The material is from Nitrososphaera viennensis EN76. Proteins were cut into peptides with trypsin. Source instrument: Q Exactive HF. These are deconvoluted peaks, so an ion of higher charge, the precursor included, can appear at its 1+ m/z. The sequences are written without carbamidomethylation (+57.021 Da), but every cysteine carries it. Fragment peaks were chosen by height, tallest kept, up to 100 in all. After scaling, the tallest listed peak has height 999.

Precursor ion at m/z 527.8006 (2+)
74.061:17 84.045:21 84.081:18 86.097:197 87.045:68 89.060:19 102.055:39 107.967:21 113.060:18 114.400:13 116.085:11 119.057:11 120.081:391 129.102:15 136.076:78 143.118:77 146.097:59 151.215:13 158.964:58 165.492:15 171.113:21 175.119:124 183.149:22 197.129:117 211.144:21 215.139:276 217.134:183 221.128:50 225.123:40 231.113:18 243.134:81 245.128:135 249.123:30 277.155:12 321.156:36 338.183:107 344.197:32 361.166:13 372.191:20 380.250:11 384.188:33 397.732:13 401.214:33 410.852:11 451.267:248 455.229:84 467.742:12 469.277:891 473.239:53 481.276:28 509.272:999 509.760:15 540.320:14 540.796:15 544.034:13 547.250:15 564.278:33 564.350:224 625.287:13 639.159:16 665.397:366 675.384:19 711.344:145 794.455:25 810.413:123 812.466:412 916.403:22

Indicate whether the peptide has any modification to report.
None.

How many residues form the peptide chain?
A total of 8 residues.

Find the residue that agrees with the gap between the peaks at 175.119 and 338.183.
For a gap of 163.064, the match is tyrosine (Y), with residue mass 163.063.

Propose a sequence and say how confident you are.
1. ELFTLLYR (almost certain, 99%)

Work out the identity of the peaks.
175.119 y1 +R
338.183 y2 +Y
451.267 y3 +L
564.350 y4 +L
665.397 y5 +T
812.466 y6 +F
243.134 b2 +EL
321.156 y2-NH3
794.455 y6-H2O
397.732 y6-H2O 2+
225.123 b2-H2O
372.191 b3-H2O
473.239 b4-H2O
102.055 a1
215.139 a2
221.128 int FT-CO
231.113 int FT-H2O
249.123 int FT
277.155 int LY
74.061 imm T
84.045 imm E-H2O
86.097 imm L/I
120.081 imm F
136.076 imm Y

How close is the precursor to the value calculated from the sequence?
m/z calculated: 527.8002. Resulting error: +0.7 ppm.

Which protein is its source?
Lysine--tRNA ligase (lysS, A0A060HGF0), residues 510 to 517.